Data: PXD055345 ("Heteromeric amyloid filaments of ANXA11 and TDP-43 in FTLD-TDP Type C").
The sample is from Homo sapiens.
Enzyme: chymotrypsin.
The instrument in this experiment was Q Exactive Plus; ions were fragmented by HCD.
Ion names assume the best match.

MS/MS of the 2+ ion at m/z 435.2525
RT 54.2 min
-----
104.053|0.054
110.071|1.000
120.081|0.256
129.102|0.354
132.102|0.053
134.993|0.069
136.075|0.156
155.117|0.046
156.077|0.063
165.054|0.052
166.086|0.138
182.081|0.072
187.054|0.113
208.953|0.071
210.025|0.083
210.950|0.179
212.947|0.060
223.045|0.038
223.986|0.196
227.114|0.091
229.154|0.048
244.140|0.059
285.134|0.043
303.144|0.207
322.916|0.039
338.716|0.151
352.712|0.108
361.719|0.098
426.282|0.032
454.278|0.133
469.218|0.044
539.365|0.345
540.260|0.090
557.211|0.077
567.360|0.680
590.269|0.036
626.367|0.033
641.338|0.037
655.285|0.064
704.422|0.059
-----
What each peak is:
* 166.086 = y1
* 303.144 = y2
* 626.367 = y5
* 244.140 = b2
* 454.278 = b4
* 567.360 = b5
* 704.422 = b6
* 352.712 = b6²⁺
* 285.134 = y2-H2O
* 227.114 = b2-NH3
* 426.282 = a4
* 539.365 = a5
* 110.071 = imm. H
* 120.081 = imm. F
Matches:
1) SRPIIHF, 95%
Monoisotopic mass: 868.4919 Da
Mass error: -1.7 ppm
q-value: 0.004
From protein: Major prion protein (PRNP, P04156)
Residues whose order the peaks leave open: S1-R2, P3-I4